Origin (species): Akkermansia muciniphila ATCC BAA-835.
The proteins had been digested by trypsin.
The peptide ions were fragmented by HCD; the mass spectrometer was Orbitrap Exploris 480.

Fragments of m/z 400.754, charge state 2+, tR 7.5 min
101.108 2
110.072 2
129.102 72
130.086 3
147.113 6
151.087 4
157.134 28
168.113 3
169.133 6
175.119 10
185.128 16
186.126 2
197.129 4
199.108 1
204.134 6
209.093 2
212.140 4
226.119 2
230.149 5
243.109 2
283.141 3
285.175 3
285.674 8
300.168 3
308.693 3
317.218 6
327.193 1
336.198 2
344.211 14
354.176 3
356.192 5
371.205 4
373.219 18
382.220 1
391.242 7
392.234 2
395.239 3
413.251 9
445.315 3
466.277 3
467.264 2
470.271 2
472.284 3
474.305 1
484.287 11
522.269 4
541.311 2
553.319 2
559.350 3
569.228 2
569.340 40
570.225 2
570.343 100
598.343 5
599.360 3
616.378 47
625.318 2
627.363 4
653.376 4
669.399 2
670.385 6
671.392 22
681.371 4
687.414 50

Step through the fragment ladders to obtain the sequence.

The precursor m/z of 400.754 at charge 2+ translates to a neutral mass of 799.493 Da.

Here is the y series, read from the C-terminus and starting from water plus a proton (19.018):
y1 147.113: +128.095 = K
y2 204.134: +57.021 = G
y3 317.218: +113.084 = L/I
y4 445.315: +128.097 = K
y5 559.350: +114.035 = N
y6 616.378: +57.028 = G
y7 687.414: +71.036 = A
Step from the final y ion to the whole peptide (MH+): 113.09 = L/I

b ladder, starting at 1.007 for a proton, read from the N-terminus:
b2 185.128: +184.121 = maybe A + L/I; order not shown
b4 356.192: +171.064 = maybe G + N; order not shown
b5 484.287: +128.095 = K
Final b -> MH+ less water: 298.20 = a stretch of undetermined residues

We match the spectrum to LAGNKIGK, calculated mass 799.492 Da. The masses do not tell L from I, so that choice is not read from the ladders.

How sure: 99%
Peak assignments:
101.108	imm K
129.102	y1-H2O
130.086	y1-NH3
147.113	y1
157.134	a2
185.128	b2
204.134	y2
243.109	AGN internal
300.168	GNK internal
308.693	y6^2
317.218	y3
344.211	y7^2
356.192	b4
371.205	AGNK internal
413.251	GNKI internal
445.315	y4
466.277	b5-H2O
467.264	b5-NH3
484.287	b5
559.350	y5
616.378	y6
670.385	y7-NH3
687.414	y7